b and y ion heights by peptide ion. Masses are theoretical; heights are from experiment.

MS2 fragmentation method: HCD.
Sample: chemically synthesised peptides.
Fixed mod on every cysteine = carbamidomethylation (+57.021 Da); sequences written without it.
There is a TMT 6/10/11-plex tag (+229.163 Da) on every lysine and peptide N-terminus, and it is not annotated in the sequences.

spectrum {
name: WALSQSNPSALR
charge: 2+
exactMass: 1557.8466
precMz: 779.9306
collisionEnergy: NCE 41
175.119;10000 y1
288.203;1200 y2
329.188;200 y6^2
359.240;1100 y3
416.250;9399 b1
446.272;400 y4
487.287;9502 b2
543.325;4800 y5
600.371;6299 b3
657.368;1400 y6
687.403;3301 b4
744.400;1700 y7
815.461;2300 b5
872.458;1100 y8
902.493;2000 b6
959.490;2900 y9
1016.536;2600 b7
1072.575;2100 y10
1113.589;300 b8
1143.612;3501 y11
1200.621;300 b9
}

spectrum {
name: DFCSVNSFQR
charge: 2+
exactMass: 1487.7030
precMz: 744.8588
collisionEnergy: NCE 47
175.119;8599 y1
303.178;900 y2
345.197;10000 b1
450.246;600 y3
492.266;3401 b2
537.278;1000 y4
651.321;500 y5
652.296;3899 b3
739.328;4500 b4
750.389;300 y6
837.421;400 y7
838.397;900 b5
952.440;900 b6
997.452;300 y8
1144.520;700 y9
}

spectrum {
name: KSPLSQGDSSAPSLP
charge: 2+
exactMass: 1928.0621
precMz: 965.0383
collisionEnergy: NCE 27
116.071;100 y1
229.155;400 y2
413.239;1899 y4
484.277;200 y5
587.428;300 b1
636.372;1600 b8^2
674.460;200 b2
679.888;100 b9^2
723.404;1300 b10^2
758.922;6899 b11^2
807.449;600 b12^2
850.965;4500 b13^2
907.507;10000 b14^2
971.629;200 b5
1099.688;200 b6
1271.736;400 b8
1358.768;100 b9
1445.800;300 b10
1516.837;1400 b11
}

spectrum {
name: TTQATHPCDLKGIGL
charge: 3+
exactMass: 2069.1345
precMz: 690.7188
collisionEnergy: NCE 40
132.102;100 y1
189.123;400 y2
331.218;1400 b1
415.289;400 y6^2
432.266;1700 b2
435.238;800 b6^2
560.324;5601 b3
563.779;100 b8^2
601.344;600 y9^2
621.293;1400 b9^2
631.361;8398 b4
669.874;100 y10^2
677.835;300 b10^2
716.487;2200 y5
732.409;10000 b5
829.571;2000 y6
869.468;2400 b6
870.469;1000 y14^2
944.598;1600 y7
1104.628;1600 y8
1201.681;3401 y9
1241.578;200 b9
}

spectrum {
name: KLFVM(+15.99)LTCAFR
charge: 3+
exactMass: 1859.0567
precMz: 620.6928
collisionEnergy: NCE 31
175.119;4600 y1
294.218;3000 b1^2
322.187;300 y2
350.760;3799 b2^2
393.224;600 y3
424.294;10000 b3^2
473.828;7300 b4^2
547.346;2900 b5^2
553.255;1600 y4
587.428;700 b1
603.888;1899 b6^2
654.303;2600 y5
654.412;1400 b7^2
700.512;300 b2
734.427;1400 b8^2
767.387;2800 y6
769.946;1899 b9^2
843.480;1100 b10^2
847.581;500 b3
914.422;1500 y7
1013.491;1400 y8
1160.559;600 y9
1273.643;400 y10
}

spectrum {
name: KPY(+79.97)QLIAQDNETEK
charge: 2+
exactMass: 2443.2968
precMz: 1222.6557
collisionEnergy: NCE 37
376.276;2500 y1
505.318;900 y2
587.428;10000 b1
606.366;1000 y3
735.409;400 y4
849.452;2100 y5
929.445;300 y13^2
964.478;600 y6
1055.569;200 b4
1092.537;800 y7
1163.574;1500 y8
1168.653;400 b5
1276.658;500 y9
1281.737;400 b6
1389.742;300 y10
1595.860;300 b9
1760.831;300 y12
1857.883;700 y13
}

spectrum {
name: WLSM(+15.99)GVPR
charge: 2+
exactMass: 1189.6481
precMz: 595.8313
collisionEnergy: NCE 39
175.119;5386 y1
272.172;7500 y2
371.240;769 y3
416.250;10000 b1
428.262;3655 y4
529.334;4807 b2
616.366;2886 b3
662.329;577 y6
763.401;577 b4
775.413;385 y7
820.422;1731 b5
919.491;577 b6
}

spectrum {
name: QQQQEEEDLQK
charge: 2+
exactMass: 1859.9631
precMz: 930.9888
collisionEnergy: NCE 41
358.229;10000 b1
376.276;6602 y1
486.287;6001 b2
504.334;3899 y2
614.346;4500 b3
617.418;6602 y3
732.445;2100 y4
742.405;3301 b4
861.488;1600 y5
871.447;2800 b5
990.531;1400 y6
1000.490;1899 b6
1119.573;1000 y7
1129.532;1500 b7
1244.559;4399 b8
1247.632;500 y8
1357.643;1100 b9
1375.690;400 y9
1485.702;500 b10
1503.749;500 y10
}

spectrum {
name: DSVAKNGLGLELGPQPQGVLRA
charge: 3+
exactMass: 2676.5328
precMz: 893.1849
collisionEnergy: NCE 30
246.156;500 y2
345.197;2400 b1
359.240;500 y3
370.724;400 y7^2
432.229;800 b2
458.309;200 y4
480.300;1200 b5^2
483.280;700 y9^2
511.791;300 y10^2
515.330;900 y5
531.298;900 b3
537.321;1500 b6^2
565.832;2400 b7^2
568.333;300 y11^2
602.335;700 b4
622.374;4500 b8^2
643.389;300 y6
650.885;3799 b9^2
707.427;3799 b10^2
740.441;3999 y7
771.948;10000 b11^2
828.490;5498 b12^2
857.001;5000 b13^2
868.500;300 y8
905.527;100 b14^2
959.593;200 b5
965.553;2400 y9
969.557;2600 b15^2
1022.574;3899 y10
1038.610;400 y18^2
1073.635;300 b6
1074.129;800 y19^2
1082.112;200 b17^2
1110.623;200 b18^2
1123.663;300 y20^2
1135.658;2100 y11
1160.157;200 b19^2
1167.179;1200 y21^2
1216.699;200 b20^2
1243.741;200 b8
1264.701;1100 y12
1377.785;200 y13
1434.806;1400 y14
1542.889;200 b11
1547.890;100 y15
1655.973;100 b12
1712.995;100 b13
1718.955;300 y17
}

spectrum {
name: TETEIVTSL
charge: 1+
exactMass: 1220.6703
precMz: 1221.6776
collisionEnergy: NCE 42
219.134;200 y2
331.218;2800 b1
460.260;5298 b2
561.308;4399 b3
690.351;10000 b4
803.435;1500 b5
902.503;300 b6
}